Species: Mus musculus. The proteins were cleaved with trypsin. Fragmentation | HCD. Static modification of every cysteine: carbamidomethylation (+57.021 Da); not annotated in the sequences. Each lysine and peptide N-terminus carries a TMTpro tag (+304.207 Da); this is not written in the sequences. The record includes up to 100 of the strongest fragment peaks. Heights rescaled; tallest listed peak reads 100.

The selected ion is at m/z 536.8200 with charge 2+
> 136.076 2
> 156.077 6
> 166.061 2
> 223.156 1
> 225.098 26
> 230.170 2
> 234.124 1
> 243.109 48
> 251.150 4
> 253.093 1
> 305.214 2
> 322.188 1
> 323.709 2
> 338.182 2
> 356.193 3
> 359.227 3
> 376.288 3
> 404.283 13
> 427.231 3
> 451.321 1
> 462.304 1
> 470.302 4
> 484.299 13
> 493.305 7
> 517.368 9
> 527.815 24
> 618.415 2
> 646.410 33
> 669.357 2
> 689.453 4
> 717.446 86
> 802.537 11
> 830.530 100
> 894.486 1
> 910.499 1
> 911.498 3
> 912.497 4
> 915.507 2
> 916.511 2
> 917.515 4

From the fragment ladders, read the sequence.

The uncharged mass of the precursor at m/z 536.8200 (2+) is 1071.625 Da.

y-ion ladder, read starting at the C-terminus, from H2O plus a proton (19.018):
y2 243.109: +224.091 = a gap that fits H + S (order open)
y3 356.193: +113.084 = L/I
y4 427.231: +71.038 = A
y6 669.357: +242.126 = a gap that fits E + L/I (order open)
From the last y ion to the whole peptide (MH+): 403.28 = V with the terminal +304.21

The b series is read from the N-terminus and starts from a proton (1.007):
b1 404.283: +403.276 = V with the terminal +304.21
b2 517.368: +113.085 = L/I
b3 646.410: +129.042 = E
b4 717.446: +71.036 = A
b5 830.530: +113.084 = L/I
Gap from the last b ion to MH+ - H2O: 224.09 = a gap that fits H + S (order open)

That gives VLEAL<224.091>; these steps do not settle the rest. Leu and Ile weigh the same, so both are written L.

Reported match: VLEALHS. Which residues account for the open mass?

The gap of 224.091 is HS, calculated 224.091.
Total: 1071.625 Da calculated, 1071.625 Da from the precursor.

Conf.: confident
Fragment ions:
y2	243.109
y3	356.193
y4	427.231
y6	669.357
b1	404.283
b2	517.368
b3	646.410
b4	717.446
b5	830.530
b6^2	484.299
y2-H2O	225.098
y3-H2O	338.182
a1	376.288
a3	618.415
a4	689.453
a5	802.537
precursor-H2O^2	527.815
LH-CO internal	223.156
LH internal	251.150
ALH internal	322.188
cleaved tag	305.214